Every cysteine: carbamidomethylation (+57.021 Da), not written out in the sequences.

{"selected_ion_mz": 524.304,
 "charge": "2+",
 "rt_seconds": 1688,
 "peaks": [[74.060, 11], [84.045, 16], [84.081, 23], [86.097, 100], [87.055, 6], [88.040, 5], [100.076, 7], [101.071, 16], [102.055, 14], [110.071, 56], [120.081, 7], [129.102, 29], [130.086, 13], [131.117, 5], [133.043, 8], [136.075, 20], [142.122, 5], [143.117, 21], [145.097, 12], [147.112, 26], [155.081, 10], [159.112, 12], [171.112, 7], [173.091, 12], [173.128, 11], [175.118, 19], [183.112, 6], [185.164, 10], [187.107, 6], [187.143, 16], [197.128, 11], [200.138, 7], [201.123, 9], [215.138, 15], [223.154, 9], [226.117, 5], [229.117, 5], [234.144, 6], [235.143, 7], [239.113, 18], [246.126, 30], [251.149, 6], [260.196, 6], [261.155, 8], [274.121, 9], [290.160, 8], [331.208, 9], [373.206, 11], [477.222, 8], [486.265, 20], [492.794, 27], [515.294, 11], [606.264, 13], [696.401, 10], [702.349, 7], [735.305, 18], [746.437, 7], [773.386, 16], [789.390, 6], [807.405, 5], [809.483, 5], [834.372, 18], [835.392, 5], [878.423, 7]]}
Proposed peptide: HTLPLPQGGK (confidence 0.90)
Elemental formula: C47H78N14O13
Bonds covered: 5 of 9
Source protein: RNA-binding protein NOB1 (NOB1, A0A671ULZ0)
Organism: Sparus aurata
Observed mass: 1046.593 Da
Residues whose order the peaks leave open: H1-T2, P4-L5, P6-Q7
Fragment matches:
immonium L/I 86.097
immonium H 110.071
y1-H2O 129.102
y1 147.112
immonium K-NH3 84.081
y5 486.265
b2 239.113
immonium Q 101.071
immonium Q-NH3 84.045
y1-NH3 130.086
immonium T 74.060
precursor-H2O^2 515.294
y7 696.401
y3 261.155
y2-NH3 187.107
y8 809.483
Likely also present: LTVEEACAR, 2+, precursor 524.76. Ions: y1 175.118, b2 215.138, y4 477.222, y5 606.264, y6 735.305, y7 834.372

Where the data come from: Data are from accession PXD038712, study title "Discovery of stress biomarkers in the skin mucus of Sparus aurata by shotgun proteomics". Biological source: Sparus aurata. Sample conditions: material: skin mucus; treatment: hypoxia. Protease: trypsin. These spectra were measured on Q Exactive.